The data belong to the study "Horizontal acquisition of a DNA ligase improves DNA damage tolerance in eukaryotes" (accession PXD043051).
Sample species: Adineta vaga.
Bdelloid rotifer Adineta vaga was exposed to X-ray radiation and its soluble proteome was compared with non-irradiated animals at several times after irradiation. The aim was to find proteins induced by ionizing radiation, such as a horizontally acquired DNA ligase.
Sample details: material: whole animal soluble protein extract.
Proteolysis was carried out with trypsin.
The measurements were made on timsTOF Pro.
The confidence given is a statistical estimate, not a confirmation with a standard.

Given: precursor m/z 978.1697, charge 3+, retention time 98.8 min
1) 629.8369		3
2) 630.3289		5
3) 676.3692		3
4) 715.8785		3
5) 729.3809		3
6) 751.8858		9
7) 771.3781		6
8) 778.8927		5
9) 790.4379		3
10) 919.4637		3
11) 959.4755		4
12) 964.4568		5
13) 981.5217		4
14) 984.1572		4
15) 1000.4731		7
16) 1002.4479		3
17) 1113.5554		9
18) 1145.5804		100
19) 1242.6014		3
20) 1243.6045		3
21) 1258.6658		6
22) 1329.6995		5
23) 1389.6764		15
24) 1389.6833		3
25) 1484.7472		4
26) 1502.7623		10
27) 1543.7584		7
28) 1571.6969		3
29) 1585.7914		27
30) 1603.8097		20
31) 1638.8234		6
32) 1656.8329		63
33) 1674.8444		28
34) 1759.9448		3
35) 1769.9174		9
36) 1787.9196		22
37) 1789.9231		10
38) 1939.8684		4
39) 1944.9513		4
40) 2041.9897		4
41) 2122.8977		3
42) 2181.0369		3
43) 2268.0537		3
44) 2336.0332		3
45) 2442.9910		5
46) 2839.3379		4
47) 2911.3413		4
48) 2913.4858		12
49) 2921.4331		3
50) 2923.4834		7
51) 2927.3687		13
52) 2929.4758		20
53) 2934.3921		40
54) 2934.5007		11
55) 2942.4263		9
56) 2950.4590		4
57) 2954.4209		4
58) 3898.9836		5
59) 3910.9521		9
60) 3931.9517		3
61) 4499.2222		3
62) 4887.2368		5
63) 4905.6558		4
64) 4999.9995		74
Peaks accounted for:
m/z 790.4379: y(7)
m/z 1145.5804: y(10)
m/z 1258.6658: y(11)
m/z 629.8369: y(11)^2
m/z 1329.6995: y(12)
m/z 715.8785: y(13)^2
m/z 1000.4731: b(9)
m/z 1113.5554: b(10)
m/z 1242.6014: b(11)
m/z 1389.6764: b(12)
m/z 1502.7623: b(13)
m/z 751.8858: b(13)^2
m/z 1603.8097: b(14)
m/z 1674.8444: b(15)
m/z 1787.9196: b(16)
m/z 1484.7472: b(13)-H2O
m/z 1585.7914: b(14)-H2O
m/z 1656.8329: b(15)-H2O
m/z 1769.9174: b(16)-H2O
m/z 1243.6045: b(11) isotope
Interpretation: TSSEHMLTLLEFLTALPEEVNTSTIR (confidence 90%)
Chemical formula: C128H210N32O44S; Matched intensity: 51%; Backbone bonds with an ion: 9 of 25; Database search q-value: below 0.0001; Observed mass: 2931.487 Da; Order not shown by the fragments: T1-L9, P17-E19, V20-R26